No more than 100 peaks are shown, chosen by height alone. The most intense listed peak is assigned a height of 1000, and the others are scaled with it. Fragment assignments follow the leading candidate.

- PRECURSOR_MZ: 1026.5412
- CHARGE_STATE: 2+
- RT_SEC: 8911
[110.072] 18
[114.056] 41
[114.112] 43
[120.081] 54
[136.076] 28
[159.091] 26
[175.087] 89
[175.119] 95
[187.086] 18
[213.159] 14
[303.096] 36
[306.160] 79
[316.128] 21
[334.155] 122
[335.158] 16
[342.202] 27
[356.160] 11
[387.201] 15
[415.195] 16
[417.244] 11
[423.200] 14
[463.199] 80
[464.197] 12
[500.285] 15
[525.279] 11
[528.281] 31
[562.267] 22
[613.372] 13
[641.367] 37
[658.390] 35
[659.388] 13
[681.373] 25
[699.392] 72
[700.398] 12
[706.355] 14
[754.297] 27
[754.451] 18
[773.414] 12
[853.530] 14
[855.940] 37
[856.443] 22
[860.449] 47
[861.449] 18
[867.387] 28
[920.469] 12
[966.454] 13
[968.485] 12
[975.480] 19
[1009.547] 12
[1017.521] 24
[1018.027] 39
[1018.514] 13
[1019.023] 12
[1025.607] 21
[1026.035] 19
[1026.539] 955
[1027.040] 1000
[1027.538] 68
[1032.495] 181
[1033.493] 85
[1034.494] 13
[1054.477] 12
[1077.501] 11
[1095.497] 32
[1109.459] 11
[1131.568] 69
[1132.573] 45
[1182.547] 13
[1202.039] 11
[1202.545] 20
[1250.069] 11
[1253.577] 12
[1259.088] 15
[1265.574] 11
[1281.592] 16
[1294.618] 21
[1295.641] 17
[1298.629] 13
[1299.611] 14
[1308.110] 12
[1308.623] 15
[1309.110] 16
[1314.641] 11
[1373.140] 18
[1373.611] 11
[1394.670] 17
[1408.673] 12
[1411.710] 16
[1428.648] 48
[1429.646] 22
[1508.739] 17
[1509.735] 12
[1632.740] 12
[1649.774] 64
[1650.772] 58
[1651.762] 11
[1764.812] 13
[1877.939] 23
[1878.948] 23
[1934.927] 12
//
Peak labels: y1 +R (175.12) | y3 +PD (387.20) | y6 +VGR (699.39) | y9 +GPD (968.49) | y12 +VQC (1298.63) | y13 +I (1411.71) | y13^2 (706.36) | y15^2 +WI (855.94) | y16^2 +E (920.47) | b2 +LV (213.16) | b3 +E (342.20) | b4 +W (528.28) | b5 +I (641.37) | b6 +I (754.45) | b7 +V (853.53) | b17 (1877.94) | y6-H2O (681.37) | y10-NH3 (1054.48) | y11-NH3 (1182.55) | y12-NH3 (1281.59) | y13-NH3 (1394.67) | a4 (500.29) | a5 (613.37) | prec-H2O^2 (1017.52) | prec-NH3^2 (1018.03) | prec^2 (1026.54) | internal VEW (415.20) | internal PDVGR (525.28) | W immonium (159.09) | y6 M+1 (700.40) | y15^2 M+1 (856.44) | prec^2 M+1 (1027.04) | prec^2 M+2 (1027.54) | b17 M+1 (1878.95)
Possible identities:
#1 LVEWIIVQCGPDVGRPDR, 99%
Chemical formula: C91H146N26O26S; Calculated monoisotopic mass: 2051.0622 Da; Precursor error: +2.7 ppm; Bond coverage: 10 of 17; Protein match: Transgelin (TAGLN, Q01995); Taxon: Homo sapiens; Order not fixed by the main ion series: L1-V2, Q8-C9, G10-D12, V13-R15, P16-D17

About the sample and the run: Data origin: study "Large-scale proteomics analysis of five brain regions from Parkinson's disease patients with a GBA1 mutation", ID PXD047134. The material is from Homo sapiens. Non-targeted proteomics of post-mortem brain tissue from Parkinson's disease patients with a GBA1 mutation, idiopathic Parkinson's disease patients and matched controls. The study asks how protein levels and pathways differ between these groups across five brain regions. Sample details: material: brain tissue; clinical group: idiopathic Parkinson's disease. The proteins underwent trypsin digestion. The measurements used Q Exactive HF as the mass spectrometer and HCD for fragmentation.